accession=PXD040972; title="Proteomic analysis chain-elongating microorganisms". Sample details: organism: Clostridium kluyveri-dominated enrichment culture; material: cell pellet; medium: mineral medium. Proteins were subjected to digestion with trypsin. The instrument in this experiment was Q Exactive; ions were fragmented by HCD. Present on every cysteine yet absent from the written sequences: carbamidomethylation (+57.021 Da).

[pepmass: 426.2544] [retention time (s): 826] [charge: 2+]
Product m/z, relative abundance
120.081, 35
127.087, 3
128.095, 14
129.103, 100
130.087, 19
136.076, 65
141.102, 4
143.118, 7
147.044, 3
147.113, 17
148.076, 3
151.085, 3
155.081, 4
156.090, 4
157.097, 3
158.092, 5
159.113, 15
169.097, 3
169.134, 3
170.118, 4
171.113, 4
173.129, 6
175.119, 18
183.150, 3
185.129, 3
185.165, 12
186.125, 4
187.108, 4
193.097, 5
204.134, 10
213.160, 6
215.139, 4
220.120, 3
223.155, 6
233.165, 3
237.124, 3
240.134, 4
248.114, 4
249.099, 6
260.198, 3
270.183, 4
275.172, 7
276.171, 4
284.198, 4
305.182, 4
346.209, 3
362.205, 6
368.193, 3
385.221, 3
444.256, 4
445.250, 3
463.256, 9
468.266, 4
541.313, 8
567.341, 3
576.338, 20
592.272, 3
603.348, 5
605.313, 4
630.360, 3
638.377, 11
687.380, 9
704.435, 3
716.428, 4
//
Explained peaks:
  147.113 y1 +K
  204.134 y2 +G
  305.182 y3 +T
  362.205 y4 +G
  463.256 y5 +T
  576.338 y6 +L
  704.435 y7 +K
  276.171 b2 +FK
  129.103 y1-H2O
  130.087 y1-NH3
  186.125 y2-H2O
  187.108 y2-NH3
  630.360 b6-H2O
  687.380 b7-H2O
  120.081 immonium F
First choice: FKLTGTGK
Posterior probability: 99%
Mods: none
Formula: C39H66N10O11
Monoisotopic mass: 850.4913 Da
Precursor mass error: +3.5 ppm
Matched intensity: 45%
Cleavages seen: 7 of 7
Observed mass: 850.494 Da
Residues the ladder does not order: none